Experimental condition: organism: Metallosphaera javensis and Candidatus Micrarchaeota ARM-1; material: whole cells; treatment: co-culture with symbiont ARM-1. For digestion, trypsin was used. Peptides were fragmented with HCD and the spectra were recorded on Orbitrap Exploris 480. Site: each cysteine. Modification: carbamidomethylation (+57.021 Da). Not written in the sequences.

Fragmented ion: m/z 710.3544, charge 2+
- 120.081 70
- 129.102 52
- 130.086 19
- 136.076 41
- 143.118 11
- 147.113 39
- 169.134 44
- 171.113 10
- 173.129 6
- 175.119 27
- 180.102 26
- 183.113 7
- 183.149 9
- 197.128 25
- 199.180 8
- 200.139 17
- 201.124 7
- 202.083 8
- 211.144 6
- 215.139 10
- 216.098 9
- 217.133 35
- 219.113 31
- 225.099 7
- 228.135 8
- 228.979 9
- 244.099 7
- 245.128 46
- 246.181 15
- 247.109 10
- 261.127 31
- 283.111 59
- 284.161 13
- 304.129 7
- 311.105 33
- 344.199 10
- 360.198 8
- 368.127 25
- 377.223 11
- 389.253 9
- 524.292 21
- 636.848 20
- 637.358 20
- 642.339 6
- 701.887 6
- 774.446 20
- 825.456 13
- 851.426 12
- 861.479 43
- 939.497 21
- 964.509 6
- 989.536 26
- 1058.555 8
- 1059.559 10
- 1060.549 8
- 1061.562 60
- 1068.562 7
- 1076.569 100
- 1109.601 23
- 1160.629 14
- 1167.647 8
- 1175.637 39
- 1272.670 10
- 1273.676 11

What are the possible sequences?
1) M(ox)YGLNSTIFMVK, near certain, 99%

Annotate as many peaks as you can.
{"120.081": "immonium F", "129.102": "y1-H2O", "130.086": "y1-NH3", "136.076": "immonium Y", "147.113": "y1", "246.181": "y2", "247.109": "b2-CH4SO", "283.111": "a2", "304.129": "b3-CH4SO", "311.105": "b2", "360.198": "y3-NH3", "368.127": "b3", "377.223": "y3", "524.292": "y4", "825.456": "y7", "939.497": "y8", "1109.601": "y10", "1272.670": "y11", "1273.676": "y11 M+1"}

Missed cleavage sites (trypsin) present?
Missed cleavages: none.

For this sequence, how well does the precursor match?
Theoretical m/z 710.3542; mass error +0.3 ppm.

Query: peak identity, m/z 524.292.
The peak at m/z 524.292 is the ion y4, which here means the last 4 residues (FMVK), charge 1+.